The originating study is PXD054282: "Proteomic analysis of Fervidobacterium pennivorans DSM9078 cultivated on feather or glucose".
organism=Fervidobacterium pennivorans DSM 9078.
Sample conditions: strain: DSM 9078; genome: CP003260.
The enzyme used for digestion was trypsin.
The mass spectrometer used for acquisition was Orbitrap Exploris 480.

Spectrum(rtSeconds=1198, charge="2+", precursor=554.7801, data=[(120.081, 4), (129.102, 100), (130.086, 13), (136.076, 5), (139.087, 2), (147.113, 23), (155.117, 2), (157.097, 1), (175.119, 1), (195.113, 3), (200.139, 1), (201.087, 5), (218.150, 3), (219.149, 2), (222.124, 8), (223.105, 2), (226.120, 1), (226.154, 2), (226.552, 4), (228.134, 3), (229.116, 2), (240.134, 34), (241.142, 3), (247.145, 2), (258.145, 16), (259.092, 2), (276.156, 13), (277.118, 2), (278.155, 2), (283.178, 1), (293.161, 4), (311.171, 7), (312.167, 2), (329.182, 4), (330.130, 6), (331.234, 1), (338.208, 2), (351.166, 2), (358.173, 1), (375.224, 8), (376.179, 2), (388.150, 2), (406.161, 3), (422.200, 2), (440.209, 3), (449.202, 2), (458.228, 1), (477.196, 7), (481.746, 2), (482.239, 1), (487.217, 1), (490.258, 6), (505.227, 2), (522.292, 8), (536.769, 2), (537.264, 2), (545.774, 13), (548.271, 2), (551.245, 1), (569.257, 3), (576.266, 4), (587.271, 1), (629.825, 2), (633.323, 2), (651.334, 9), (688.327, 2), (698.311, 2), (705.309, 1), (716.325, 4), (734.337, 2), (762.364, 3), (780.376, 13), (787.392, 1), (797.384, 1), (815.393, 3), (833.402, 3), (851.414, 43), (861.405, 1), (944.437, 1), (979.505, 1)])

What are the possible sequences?
EKAEEFVEK
Match probability: 0.99

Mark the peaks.
120.081: F immonium | 129.102: y(1)-H2O | 130.086: y(1)-NH3 | 147.113: y(1) | 200.139: KA internal | 201.087: AE internal | 219.149: FV-CO internal | 229.116: VE internal | 240.134: b(2)-H2O | 247.145: FV internal | 258.145: b(2) | 259.092: EE internal | 276.156: y(2) | 277.118: EF internal | 311.171: b(3)-H2O | 329.182: b(3) | 330.130: AEE internal | 375.224: y(3) | 388.150: EEF-H2O internal | 406.161: EEF internal | 440.209: b(4)-H2O | 458.228: b(4) | 477.196: AEEF internal | 481.746: y(8)-NH3++ | 490.258: y(8)++ | 505.227: EEFV internal | 522.292: y(4) | 545.774: prec-H2O++ | 569.257: b(5)-H2O | 587.271: b(5) | 633.323: y(5)-H2O | 651.334: y(5) | 716.325: b(6)-H2O | 734.337: b(6) | 762.364: y(6)-H2O | 780.376: y(6) | 815.393: b(7)-H2O | 833.402: b(7) | 851.414: y(7) | 944.437: b(8)-H2O | 979.505: y(8)

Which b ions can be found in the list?
b2, b3, b4, b5, b6 and b7.

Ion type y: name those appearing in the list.
y1, y2, y3, y4, y5, y6, y7 and y8.

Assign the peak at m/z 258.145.
The ion b(2) gives the peak at m/z 258.145; it corresponds to the first 2 residues (EK), charge 1+.

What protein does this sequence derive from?
EDD domain protein, DegV family (Ferpe_0647, H9UB83), residues 197 to 205.